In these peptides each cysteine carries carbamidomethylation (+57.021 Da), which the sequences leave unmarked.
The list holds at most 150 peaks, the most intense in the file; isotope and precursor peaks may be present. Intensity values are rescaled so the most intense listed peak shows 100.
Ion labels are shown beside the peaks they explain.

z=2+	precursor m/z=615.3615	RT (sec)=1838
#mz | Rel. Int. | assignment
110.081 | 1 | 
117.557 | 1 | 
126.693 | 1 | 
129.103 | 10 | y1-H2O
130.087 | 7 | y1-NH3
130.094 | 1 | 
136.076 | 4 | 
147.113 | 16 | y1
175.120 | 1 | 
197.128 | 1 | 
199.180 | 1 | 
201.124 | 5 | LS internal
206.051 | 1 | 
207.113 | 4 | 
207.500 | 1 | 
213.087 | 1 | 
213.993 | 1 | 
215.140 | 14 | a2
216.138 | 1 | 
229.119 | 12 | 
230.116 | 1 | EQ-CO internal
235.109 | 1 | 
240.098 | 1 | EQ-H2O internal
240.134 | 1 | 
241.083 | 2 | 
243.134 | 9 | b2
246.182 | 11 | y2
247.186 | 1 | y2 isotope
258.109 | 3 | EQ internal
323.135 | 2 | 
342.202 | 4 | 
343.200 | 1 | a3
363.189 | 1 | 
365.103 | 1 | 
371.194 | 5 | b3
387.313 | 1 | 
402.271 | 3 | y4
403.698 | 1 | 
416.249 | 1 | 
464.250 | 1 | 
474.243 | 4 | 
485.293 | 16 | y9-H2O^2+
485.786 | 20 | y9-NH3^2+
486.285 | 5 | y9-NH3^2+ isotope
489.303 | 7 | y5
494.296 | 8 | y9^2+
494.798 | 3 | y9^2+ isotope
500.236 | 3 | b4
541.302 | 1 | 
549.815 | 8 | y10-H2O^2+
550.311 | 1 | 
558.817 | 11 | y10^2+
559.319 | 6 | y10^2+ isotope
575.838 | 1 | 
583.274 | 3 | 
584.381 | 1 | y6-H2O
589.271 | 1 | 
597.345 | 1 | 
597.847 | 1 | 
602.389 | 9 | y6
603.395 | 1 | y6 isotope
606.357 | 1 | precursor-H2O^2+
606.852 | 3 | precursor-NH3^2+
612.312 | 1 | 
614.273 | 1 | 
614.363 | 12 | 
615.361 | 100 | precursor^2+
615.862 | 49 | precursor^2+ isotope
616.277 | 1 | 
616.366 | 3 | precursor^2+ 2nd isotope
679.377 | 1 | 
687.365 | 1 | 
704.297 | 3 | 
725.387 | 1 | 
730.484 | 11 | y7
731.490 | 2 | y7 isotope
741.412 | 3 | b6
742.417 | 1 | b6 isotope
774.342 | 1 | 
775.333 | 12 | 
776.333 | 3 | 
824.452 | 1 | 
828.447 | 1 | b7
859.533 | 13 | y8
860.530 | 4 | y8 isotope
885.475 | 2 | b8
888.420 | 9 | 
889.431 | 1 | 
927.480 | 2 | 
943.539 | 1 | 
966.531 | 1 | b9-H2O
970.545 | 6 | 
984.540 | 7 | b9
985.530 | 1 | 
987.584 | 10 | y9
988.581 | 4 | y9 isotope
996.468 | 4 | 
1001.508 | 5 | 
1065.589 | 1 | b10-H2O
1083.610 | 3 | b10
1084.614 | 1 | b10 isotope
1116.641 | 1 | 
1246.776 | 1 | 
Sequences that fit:
* LEQEKLSGVVK: 0.99
Modified residues: none
Molecular formula: C54H96N14O18
Monoisotopic mass: 1228.7027 Da
Backbone bonds with an ion: 10 of 10
Species: Homo sapiens

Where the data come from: Source organism: Homo sapiens. Proteolysis was carried out with trypsin. Fragmentation: HCD.